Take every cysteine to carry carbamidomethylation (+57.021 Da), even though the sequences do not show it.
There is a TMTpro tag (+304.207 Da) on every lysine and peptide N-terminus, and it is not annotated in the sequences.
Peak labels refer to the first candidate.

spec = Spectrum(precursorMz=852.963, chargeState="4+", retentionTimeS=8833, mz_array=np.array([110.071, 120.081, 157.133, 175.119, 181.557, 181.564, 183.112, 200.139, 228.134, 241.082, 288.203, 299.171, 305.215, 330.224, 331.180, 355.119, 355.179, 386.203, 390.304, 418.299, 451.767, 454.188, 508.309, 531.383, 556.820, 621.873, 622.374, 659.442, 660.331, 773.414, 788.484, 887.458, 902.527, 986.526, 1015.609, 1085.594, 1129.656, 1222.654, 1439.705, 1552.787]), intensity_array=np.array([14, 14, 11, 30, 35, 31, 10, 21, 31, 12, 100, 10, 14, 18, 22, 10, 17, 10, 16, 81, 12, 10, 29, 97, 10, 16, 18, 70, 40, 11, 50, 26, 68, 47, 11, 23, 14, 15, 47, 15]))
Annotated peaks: H immonium 110.071; y1 175.119; internal NL-CO 200.139; internal NL 228.134; y2 288.203; internal NLA 299.171; intact tag 305.215; internal GCH 355.119; y3-NH3 386.203; a1 390.304; b1 418.299; internal GCHV 454.188; b2 531.383; b3 659.442; y6 660.331; y7 773.414; b4 788.484; y8 887.458; b5 902.527; y9 986.526; b6 1015.609; y10 1085.594; b7 1129.656; y11 1222.654; y13 1439.705; y14 1552.787
Proposed sequence: IIQENLNLALNSASAIGCHVVNIGAEDLR [99%]
Mods: only the fixed ones
Formula: C140[13C]7H247N41[15N]2O47S
Calculated monoisotopic mass: 3407.8156 Da
Share of listed intensity explained: 77%
Species: Homo sapiens
Precursor neutral mass: 3407.823 Da
Cleavage: one end was not made by the enzyme
Order taken from the database: L8-A15, G17-C18, G24-D27

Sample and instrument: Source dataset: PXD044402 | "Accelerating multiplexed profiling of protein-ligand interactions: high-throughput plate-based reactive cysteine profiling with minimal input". Species: Homo sapiens. Sample details: strain: HEK293T; material: cell lysate; extract: DBIA-labelled cysteine peptides, streptavidin enrichment. The proteins had been digested by trypsin. Run on Orbitrap Eclipse, fragmented with HCD.